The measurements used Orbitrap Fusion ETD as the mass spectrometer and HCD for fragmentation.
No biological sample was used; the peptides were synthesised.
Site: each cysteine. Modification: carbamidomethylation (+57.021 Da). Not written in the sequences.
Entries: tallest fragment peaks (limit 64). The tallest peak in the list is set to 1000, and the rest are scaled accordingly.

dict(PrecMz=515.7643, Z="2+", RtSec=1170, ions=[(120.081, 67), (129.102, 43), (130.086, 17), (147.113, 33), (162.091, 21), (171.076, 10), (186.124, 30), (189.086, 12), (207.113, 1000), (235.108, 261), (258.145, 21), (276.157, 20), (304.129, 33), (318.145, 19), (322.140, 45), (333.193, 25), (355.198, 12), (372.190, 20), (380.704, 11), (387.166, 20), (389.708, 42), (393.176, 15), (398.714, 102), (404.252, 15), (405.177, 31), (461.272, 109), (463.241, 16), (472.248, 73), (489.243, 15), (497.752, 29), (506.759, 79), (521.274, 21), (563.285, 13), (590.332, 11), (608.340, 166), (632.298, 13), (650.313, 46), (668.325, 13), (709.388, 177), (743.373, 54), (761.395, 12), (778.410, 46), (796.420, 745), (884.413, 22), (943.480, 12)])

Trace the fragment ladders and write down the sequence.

The precursor appears at m/z 515.7643 with charge 2+; its neutral mass is 1029.514 Da.

y-ion series, C-terminus onward, starting at 19.018 (water plus a proton):
y1 147.113: +128.095 = K
y2 276.157: +129.044 = E
y3 404.252: +128.095 = K
y4 461.272: +57.020 = G
y5 608.340: +147.068 = F
y6 709.388: +101.048 = T
y7 796.420: +87.032 = S
y8 943.480: +147.060 = F
Remainder from the last y ion to MH+: 87.04 = S

b series, N-terminal residue first, counted from a proton (1.007):
b2 235.108: +234.101 = possibly A + Y, or F + S, or H + P (order not shown)
b3 322.140: +87.032 = S
b? 884.413: +562.273 = a gap, not read here
Beyond the last b ion, up to the whole peptide (MH+, less water): 128.10 = K

For the matched peptide, SFSTFGKEK, the calculated mass is 1029.513 Da.

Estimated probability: 0.99
Identified fragments:
* 147.11 = y1 +K
* 276.16 = y2 +E
* 404.25 = y3 +K
* 461.27 = y4 +G
* 608.34 = y5 +F
* 709.39 = y6 +T
* 355.20 = y6^2+
* 796.42 = y7 +S
* 398.71 = y7^2+
* 943.48 = y8 +F
* 472.25 = y8^2+
* 235.11 = b2 +SF
* 322.14 = b3 +S
* 884.41 = b8
* 129.10 = y1-H2O
* 130.09 = y1-NH3
* 258.15 = y2-H2O
* 590.33 = y5-H2O
* 778.41 = y7-H2O
* 389.71 = y7-H2O^2+
* 463.24 = y8-H2O^2+
* 304.13 = b3-H2O
* 405.18 = b4-H2O
* 207.11 = a2
* 506.76 = p-H2O^2+
* 171.08 = int(ST-H2O)
* 186.12 = int(GK)
* 189.09 = int(ST)
* 333.19 = int(FGK)
* 393.18 = int(STFG)
* 120.08 = immonium F